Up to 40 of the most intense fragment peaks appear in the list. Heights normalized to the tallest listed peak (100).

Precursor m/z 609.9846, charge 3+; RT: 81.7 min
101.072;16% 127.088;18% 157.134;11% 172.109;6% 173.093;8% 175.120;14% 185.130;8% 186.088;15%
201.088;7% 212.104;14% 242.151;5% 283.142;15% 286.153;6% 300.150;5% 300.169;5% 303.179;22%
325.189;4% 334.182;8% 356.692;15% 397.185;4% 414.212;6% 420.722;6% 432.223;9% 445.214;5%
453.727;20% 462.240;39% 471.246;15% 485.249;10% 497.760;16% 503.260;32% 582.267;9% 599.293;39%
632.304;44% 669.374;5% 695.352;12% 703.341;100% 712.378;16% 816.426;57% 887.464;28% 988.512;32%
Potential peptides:
* [Carbamyl]-KQNANLQTAIAEAEQR [0.99]
Modified residues: carbamylation on the N-terminus; Monoisotopic mass: 1826.9235 Da; Explained intensity: 90%; Bonds covered: 15 of 15; Protein match: Keratin, type II cytoskeletal 2 oral (KRT76, Q01546); Taxon: Homo sapiens; Measured neutral mass: 1826.932 Da; Residues whose order the peaks leave open: none
Annotation:
101.072;16% [Imm-Q] 127.088;18% [?] 157.134;11% [internal AI-CO] 172.109;6% [b1] 173.093;8% [internal TA] 175.120;14% [y1] 185.130;8% [internal AI] 186.088;15% [internal NA]
201.088;7% [internal AE] 212.104;14% [?] 242.151;5% [internal LQ] 283.142;15% [b2-NH3] 286.153;6% [y2-NH3] 300.150;5% [b5(2+)] 300.169;5% [b2] 303.179;22% [y2]
325.189;4% [?] 334.182;8% [?] 356.692;15% [b6(2+)] 397.185;4% [b3-NH3] 414.212;6% [b3] 420.722;6% [b7(2+)] 432.223;9% [y3] 445.214;5% [?]
453.727;20% [?] 462.240;39% [b8-H2O(2+)] 471.246;15% [b8(2+)] 485.249;10% [b4] 497.760;16% [b9-H2O(2+)] 503.260;32% [y4] 582.267;9% [b5-NH3] 599.293;39% [b5]
632.304;44% [y5] 669.374;5% [?] 695.352;12% [b6-NH3] 703.341;100% [y6] 712.378;16% [b6] 816.426;57% [y7] 887.464;28% [y8] 988.512;32% [y9]

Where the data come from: Species of origin: Homo sapiens. The sample: material: saliva; clinical group: healthy; fraction: 1. The proteins were cleaved with trypsin. The method of fragmentation was HCD.